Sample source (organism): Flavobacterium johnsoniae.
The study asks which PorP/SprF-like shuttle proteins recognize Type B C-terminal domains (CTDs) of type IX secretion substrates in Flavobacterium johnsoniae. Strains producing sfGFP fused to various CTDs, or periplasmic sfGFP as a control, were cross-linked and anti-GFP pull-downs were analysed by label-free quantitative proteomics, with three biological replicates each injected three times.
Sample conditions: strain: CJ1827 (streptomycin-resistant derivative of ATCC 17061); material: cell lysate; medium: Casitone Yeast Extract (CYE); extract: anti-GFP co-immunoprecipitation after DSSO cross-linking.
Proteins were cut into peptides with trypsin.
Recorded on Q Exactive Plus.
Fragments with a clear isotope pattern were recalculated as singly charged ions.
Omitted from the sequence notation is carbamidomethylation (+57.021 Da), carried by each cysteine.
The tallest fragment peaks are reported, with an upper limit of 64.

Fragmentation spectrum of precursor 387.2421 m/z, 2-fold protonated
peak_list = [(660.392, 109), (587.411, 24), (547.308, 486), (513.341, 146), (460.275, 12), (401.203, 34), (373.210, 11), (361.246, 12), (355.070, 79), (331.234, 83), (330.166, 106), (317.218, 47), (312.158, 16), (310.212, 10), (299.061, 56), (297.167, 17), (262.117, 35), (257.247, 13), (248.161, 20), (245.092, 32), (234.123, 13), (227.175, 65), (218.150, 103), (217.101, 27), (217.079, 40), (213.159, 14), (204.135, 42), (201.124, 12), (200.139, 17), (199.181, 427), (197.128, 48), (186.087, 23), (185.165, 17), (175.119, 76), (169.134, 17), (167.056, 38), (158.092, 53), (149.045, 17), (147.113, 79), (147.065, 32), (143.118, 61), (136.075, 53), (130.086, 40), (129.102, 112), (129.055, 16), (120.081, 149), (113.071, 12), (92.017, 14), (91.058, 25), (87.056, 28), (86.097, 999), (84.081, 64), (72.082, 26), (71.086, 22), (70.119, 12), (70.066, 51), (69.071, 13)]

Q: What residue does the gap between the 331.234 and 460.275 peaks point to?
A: Observed 129.041, residue mass 129.043, matched to glutamate (E).

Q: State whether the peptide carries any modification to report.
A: None.

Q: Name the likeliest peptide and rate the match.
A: LISELAK [99%]

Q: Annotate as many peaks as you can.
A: 147.113 y1+; 218.150 y2+; 331.234 y3+; 460.275 y4+; 547.308 y5+; 660.392 y6+; 227.175 b2+; 129.102 y1-H2O+; 130.086 y1-NH3+; 200.139 y2-H2O+; 201.124 y2-NH3+; 199.181 a2+; 312.158 internal ISE-H2O; 330.166 internal ISE; 401.203 internal SELA; 84.081 imm. K-NH3; 86.097 imm. L/I

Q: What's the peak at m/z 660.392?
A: The peak at m/z 660.392 is y6+: the last 6 residues (ISELAK), charge 1+.

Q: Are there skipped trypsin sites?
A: No.